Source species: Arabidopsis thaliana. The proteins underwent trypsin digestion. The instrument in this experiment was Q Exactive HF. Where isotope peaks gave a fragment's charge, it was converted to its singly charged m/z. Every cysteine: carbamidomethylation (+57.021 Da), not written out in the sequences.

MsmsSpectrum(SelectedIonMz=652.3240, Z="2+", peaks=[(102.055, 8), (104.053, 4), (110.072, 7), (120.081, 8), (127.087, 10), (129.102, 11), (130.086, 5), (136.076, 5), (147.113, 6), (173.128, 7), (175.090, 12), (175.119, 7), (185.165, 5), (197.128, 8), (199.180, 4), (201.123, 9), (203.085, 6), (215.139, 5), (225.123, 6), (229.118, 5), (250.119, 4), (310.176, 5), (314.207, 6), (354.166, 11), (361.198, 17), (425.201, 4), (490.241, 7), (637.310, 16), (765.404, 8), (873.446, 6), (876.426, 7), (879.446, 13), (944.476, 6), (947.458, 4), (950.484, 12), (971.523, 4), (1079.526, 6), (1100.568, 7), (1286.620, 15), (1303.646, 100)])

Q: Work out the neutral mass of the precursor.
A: 1302.633 Da, found by subtracting 1.00728 from the m/z and multiplying the difference by 2.

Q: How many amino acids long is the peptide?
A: The peptide has 10 residues.

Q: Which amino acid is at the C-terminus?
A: Residue: arginine (R).

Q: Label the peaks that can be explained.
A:
imm(E)	102.055
imm(F)	120.081
y1	175.119
a2	197.128
b2	225.123
b3	354.166
y2	361.198
b4	425.201
y3	490.241
y4	637.310
y5	765.404
y6	879.446
y7	950.484
y8	1079.526
precursor	1303.646

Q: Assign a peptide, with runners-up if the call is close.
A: (-17.03)-QIEANKFEWR - confident

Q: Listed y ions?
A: y1, y2, y3, y4, y5, y6, y7 and y8.

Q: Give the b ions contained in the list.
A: b2, b3 and b4.

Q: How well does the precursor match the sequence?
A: We calculate m/z 652.3251, so the error is -1.7 ppm.

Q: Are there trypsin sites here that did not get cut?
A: 1 altogether: after K6.